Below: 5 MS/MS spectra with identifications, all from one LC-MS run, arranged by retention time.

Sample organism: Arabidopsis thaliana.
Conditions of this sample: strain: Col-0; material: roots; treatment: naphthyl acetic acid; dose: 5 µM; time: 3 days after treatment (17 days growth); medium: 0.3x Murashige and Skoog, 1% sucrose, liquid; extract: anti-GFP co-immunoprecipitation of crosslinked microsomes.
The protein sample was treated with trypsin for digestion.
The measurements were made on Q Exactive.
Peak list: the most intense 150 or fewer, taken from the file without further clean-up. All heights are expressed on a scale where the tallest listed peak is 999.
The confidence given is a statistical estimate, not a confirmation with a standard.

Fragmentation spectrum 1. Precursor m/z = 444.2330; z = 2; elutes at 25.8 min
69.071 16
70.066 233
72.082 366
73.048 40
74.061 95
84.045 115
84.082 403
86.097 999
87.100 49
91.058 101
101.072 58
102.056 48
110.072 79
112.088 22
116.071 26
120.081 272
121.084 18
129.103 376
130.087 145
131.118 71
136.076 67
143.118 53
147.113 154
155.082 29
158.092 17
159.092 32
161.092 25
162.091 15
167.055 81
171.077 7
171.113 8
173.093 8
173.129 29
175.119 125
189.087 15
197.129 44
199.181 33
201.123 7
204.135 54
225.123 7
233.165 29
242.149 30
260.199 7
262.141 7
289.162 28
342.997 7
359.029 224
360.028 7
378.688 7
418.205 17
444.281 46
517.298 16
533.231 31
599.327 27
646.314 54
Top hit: IQIDENR
Confidence: 0.99
Other possibilities: -
Fragment matches: 84.05 [E-H2O immonium], 86.10 [L/I immonium], 87.10 [L/I immonium iso1], 101.07 [Q immonium], 102.06 [E immonium], 112.09 [R-NH3 immonium], 158.09 [y1-NH3], 175.12 [y1], 225.12 [b2-NH3], 242.15 [b2], 289.16 [y2], 378.69 [y6-H2O²⁺], 418.21 [y3], 533.23 [y4], 646.31 [y5]

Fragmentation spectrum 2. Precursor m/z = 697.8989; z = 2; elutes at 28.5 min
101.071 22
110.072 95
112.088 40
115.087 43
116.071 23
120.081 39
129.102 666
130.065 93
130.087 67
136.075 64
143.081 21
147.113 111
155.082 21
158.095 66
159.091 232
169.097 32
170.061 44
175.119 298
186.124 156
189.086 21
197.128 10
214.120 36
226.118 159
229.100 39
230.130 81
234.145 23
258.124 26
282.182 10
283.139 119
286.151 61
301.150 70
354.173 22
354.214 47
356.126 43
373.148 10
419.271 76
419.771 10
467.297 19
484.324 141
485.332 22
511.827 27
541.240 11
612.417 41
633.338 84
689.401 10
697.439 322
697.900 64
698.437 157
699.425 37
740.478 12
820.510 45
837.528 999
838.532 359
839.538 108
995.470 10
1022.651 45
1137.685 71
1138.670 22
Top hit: WADGKPQKPVLR
Confidence: 0.99
Other possibilities: -
Fragment matches: 101.07 [Q immonium], 112.09 [R-NH3 immonium], 158.10 [y1-NH3], 159.09 [W immonium], 175.12 [y1], 186.12 [int(GK)], 197.13 [int(PV)], 226.12 [int(PQ)], 230.13 [a2], 258.12 [b2], 301.15 [int(DGK)], 354.21 [int(KPQ)], 373.15 [b3], 419.27 [y7²⁺], 419.77 [y7²⁺ iso1], 467.30 [y4-NH3], 484.32 [y4], 485.33 [y4 iso1], 511.83 [y9²⁺], 541.24 [b5-NH3], 612.42 [y5], 697.90 [parent²⁺], 740.48 [y6], 820.51 [y7-NH3], 837.53 [y7], 838.53 [y7 iso1], 839.54 [y7 iso2], 1022.65 [y9], 1137.69 [y10]

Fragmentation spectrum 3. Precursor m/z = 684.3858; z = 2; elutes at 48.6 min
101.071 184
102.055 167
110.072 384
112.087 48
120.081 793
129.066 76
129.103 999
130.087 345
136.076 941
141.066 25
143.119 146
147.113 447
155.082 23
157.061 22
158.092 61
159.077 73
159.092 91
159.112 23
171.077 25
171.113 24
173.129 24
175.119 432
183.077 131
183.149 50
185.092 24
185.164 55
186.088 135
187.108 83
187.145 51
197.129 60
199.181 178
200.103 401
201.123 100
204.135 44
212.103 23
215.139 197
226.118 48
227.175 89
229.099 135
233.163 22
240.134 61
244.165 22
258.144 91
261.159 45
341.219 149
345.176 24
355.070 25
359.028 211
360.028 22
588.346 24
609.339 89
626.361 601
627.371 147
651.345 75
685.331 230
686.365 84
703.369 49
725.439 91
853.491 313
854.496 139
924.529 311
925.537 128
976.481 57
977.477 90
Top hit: VSSGLAGAVPPSLGR
Confidence: 0.90
Other possibilities: -
Fragment matches: 112.09 [R-NH3 immonium], 158.09 [y1-NH3], 159.11 [a2], 175.12 [y1], 187.11 [b2], 200.10 [int(AGA)], 240.13 [int(SGL-H2O)], 258.14 [int(SGL)], 345.18 [int(SSGL)], 609.34 [y6-NH3], 626.36 [y6], 627.37 [y6 iso1], 725.44 [y7], 853.49 [y9], 854.50 [y9 iso1], 924.53 [y10], 925.54 [y10 iso1]

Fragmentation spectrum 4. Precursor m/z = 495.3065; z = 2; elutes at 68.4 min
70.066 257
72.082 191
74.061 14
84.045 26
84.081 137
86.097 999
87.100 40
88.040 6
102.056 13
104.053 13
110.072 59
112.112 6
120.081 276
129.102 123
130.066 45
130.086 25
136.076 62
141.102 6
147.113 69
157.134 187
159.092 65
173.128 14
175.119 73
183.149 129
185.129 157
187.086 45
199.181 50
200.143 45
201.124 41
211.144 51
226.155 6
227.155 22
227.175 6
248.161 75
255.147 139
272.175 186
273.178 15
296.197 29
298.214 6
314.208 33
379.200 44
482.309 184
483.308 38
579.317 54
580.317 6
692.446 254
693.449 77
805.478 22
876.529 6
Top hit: LALLSLMTK
Confidence: 0.99
Other possibilities: -
Fragment matches: 74.06 [T immonium], 84.08 [K-NH3 immonium], 86.10 [L/I immonium], 87.10 [L/I immonium iso1], 104.05 [M immonium], 129.10 [y1-H2O], 130.09 [y1-NH3], 147.11 [y1], 157.13 [a2], 185.13 [b2], 248.16 [y2], 296.20 [int(LLS-H2O)], 298.21 [b3], 314.21 [int(LLS)], 379.20 [y3], 579.32 [y5], 580.32 [y5 iso1], 805.48 [y7], 876.53 [y8]

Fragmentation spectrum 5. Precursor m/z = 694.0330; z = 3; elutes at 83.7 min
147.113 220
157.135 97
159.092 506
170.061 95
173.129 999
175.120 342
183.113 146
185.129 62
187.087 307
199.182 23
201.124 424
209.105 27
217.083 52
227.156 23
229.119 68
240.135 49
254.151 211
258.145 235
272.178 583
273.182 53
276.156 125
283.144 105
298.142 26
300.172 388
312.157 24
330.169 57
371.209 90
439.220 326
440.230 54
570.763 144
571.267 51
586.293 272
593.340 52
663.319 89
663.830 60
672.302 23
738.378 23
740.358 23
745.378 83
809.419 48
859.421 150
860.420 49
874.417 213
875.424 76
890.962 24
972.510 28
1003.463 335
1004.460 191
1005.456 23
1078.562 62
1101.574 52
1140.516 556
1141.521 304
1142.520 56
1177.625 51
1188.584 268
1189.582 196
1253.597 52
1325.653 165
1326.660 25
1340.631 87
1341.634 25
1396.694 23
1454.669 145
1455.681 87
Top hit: LWALSLAHSELSSVFYEK
Confidence: 0.95
Other possibilities: -
Fragment matches: 147.11 [y1], 157.14 [int(AL-CO)], 159.09 [W immonium], 185.13 [int(AL)], 209.11 [int(AH)], 217.08 [int(SE)], 258.15 [y2-H2O], 272.18 [a2], 273.18 [a2 iso1], 276.16 [y2], 300.17 [b2], 312.16 [int(SEL-H2O)], 330.17 [int(SEL)], 371.21 [b3], 439.22 [y3], 586.29 [y4], 663.32 [y11²⁺], 859.42 [y7], 860.42 [y7 iso1], 890.96 [y16²⁺], 972.51 [y8], 1188.58 [y10], 1189.58 [y10 iso1], 1325.65 [y11], 1326.66 [y11 iso1], 1396.69 [y12]
Likely also present: SLLDTVNSIHEEMYYLR/3 at m/z 695.01, with 175.12 [y1], 201.12 [b2], 745.38 [y5], 874.42 [y6], 1003.46 [y7], 1140.52 [y8], 1253.60 [y9], 1340.63 [y10], 1454.67 [y11]